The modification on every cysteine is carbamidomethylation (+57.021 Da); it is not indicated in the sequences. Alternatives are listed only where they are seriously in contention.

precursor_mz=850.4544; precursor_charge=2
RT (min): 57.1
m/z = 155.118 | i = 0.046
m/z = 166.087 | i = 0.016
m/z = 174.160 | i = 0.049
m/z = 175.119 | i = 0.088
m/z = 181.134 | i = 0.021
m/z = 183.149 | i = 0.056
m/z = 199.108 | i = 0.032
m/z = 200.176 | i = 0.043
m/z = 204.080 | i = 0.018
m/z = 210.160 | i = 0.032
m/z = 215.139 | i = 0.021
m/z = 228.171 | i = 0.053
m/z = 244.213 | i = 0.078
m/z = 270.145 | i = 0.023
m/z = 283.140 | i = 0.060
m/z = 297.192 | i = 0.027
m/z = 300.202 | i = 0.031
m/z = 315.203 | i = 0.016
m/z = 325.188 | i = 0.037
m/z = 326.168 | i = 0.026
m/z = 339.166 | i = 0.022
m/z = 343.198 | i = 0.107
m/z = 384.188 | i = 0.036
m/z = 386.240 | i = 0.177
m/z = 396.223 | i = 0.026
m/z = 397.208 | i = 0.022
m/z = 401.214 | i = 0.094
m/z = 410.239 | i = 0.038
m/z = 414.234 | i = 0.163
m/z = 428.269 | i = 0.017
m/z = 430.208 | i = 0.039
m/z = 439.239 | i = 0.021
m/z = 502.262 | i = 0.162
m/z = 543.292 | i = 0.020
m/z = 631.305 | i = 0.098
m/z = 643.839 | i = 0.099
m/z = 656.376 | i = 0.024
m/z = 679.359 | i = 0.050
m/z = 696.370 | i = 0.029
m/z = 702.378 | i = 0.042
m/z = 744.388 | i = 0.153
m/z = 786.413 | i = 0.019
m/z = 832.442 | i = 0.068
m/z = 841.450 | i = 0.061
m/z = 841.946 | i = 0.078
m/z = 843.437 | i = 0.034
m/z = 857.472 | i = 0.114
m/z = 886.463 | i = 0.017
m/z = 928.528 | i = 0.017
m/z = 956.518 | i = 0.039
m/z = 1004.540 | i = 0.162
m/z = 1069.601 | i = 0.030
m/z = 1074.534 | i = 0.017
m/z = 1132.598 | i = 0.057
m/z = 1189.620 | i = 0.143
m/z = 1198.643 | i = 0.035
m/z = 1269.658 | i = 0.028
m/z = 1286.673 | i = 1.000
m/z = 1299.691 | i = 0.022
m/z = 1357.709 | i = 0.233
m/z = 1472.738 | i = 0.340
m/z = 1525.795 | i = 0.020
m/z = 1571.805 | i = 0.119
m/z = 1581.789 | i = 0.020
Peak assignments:
| m/z | ion |
|---|---|
| 175.119 | y1 |
| 401.214 | y3 |
| 502.262 | y4 |
| 631.305 | y5 |
| 744.388 | y6 |
| 857.472 | y7 |
| 1004.540 | y8 |
| 1132.598 | y9 |
| 1189.620 | y10 |
| 1286.673 | y11 |
| 643.839 | y11++ |
| 1357.709 | y12 |
| 679.359 | y12++ |
| 1472.738 | y13 |
| 1571.805 | y14 |
| 786.413 | y14++ |
| 228.171 | b2 |
| 343.198 | b3 |
| 414.234 | b4 |
| 696.370 | b7 |
| 843.437 | b8 |
| 956.518 | b9 |
| 1069.601 | b10 |
| 1198.643 | b11 |
| 1299.691 | b12 |
| 1525.795 | b14 |
| 384.188 | y3-NH3 |
| 210.160 | b2-H2O |
| 325.188 | b3-H2O |
| 326.168 | b3-NH3 |
| 396.223 | b4-H2O |
| 397.208 | b4-NH3 |
| 200.176 | a2 |
| 315.203 | a3 |
| 386.240 | a4 |
| 928.528 | a9 |
| 841.450 | prec-H2O++ |
| 841.946 | prec-NH3++ |
| 199.108 | TP internal |
| 283.140 | PGQ internal |
| 430.208 | PGQF internal |
| 543.292 | PGQFI internal |
| 656.376 | PGQFII internal |
Rank 1: KVDAPGQFIIETPER
Match confidence: near certain
Could also be: nothing close
Calculated monoisotopic mass: 1698.8941 Da
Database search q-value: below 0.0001
Protein's organism: Entamoeba histolytica
Measured neutral mass: 1698.894 Da
Order not fixed by the main ion series: P13-E14

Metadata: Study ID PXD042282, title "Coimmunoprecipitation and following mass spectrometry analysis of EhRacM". The sample is from Entamoeba histolytica HM-1:IMSS. The sample: strain: HM-1:IMSS; material: trophozoites; genotype: empty vector (pEhEx-HA mock); treatment: DSP crosslinking; medium: BIS medium; extract: anti-HA co-immunoprecipitation eluate. Proteins were digested with trypsin. The instrument used was Orbitrap Fusion Lumos.